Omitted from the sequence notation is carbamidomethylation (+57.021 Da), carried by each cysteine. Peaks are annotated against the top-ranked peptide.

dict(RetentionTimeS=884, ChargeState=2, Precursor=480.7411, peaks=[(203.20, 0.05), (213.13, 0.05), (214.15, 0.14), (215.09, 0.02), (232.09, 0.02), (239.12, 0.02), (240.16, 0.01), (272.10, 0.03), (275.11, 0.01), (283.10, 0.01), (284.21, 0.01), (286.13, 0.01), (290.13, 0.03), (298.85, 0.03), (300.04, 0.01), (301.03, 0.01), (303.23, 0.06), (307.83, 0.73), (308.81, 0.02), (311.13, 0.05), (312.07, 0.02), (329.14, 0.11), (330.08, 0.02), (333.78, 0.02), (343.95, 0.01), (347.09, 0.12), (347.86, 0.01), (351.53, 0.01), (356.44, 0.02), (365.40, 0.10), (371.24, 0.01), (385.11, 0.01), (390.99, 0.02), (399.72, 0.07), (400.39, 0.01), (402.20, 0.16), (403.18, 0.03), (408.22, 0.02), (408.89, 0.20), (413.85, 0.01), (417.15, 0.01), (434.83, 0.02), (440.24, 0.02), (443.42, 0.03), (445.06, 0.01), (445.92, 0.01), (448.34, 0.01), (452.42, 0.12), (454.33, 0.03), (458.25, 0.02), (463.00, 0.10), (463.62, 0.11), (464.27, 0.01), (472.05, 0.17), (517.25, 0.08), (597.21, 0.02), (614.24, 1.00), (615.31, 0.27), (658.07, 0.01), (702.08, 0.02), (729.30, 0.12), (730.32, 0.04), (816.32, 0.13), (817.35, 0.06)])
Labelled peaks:
m/z 303.23: y2
m/z 402.20: y3
m/z 517.25: y4
m/z 614.24: y5
m/z 307.83: y5(2+)
m/z 729.30: y6
m/z 365.40: y6(2+)
m/z 816.32: y7
m/z 408.89: y7(2+)
m/z 452.42: y8(2+)
m/z 232.09: b3
m/z 347.09: b4
m/z 214.15: b3-18
m/z 329.14: b4-18
m/z 403.18: y3 M+1
m/z 615.31: y5 M+1
m/z 730.32: y6 M+1
m/z 817.35: y7 M+1
Candidates:
1. GSSDPDVKR, confident, 99%
PTMs: none
Formula: C38H65N13O16
Error: +0.4 ppm
Intensity explained: 74%
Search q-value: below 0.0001
From protein: Sirohydrochlorin ferrochelatase (sirB, O34632)
Protein positions: 135-143
Measured neutral mass: 959.468 Da

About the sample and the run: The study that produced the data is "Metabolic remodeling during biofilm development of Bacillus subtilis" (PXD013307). Sample organism: Bacillus subtilis subsp. subtilis NCIB 3610 = ATCC 6051 = DSM 10. Conditions of this sample: strain: NCIB 3610; material: pellicle biofilm cells; time: 28 h. Cleavage enzyme: trypsin. Ions fragmented via HCD. Expect fragment mass errors of up to 0.5 m/z.